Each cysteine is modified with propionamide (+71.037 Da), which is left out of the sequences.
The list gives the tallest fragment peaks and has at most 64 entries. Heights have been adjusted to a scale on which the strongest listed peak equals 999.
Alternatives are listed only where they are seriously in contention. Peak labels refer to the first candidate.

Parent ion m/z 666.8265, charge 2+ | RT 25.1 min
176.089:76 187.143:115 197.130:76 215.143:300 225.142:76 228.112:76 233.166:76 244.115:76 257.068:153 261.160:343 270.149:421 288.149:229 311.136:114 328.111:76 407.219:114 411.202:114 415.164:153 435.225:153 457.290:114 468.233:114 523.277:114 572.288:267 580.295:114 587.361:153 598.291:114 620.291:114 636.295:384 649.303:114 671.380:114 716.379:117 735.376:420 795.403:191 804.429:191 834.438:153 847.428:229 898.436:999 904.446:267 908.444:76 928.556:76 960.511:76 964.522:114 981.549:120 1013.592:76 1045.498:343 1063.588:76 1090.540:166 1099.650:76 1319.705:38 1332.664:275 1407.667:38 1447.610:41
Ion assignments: 261.160 = y3, 636.295 = y6, 735.376 = y7, 898.436 = y8, 1045.498 = y9, 435.225 = b4, 598.291 = b5, 834.438 = y8-64, 270.149 = b3-18
Putative peptide: SSLFYVDLM[Oxidation]GGK - 90%
Formula: C60H93N13O19S; Explained intensity: 39%; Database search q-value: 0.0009; Precursor neutral mass: 1331.638 Da; Order not fixed by the main ion series: S1-L3, D7-M9, G10-K12

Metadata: Source organism: Dicentrarchus labrax. Sample conditions: run type: pooled QC. Protease for the digest: trypsin. Measurements were performed with TripleTOF 5600 as the instrument.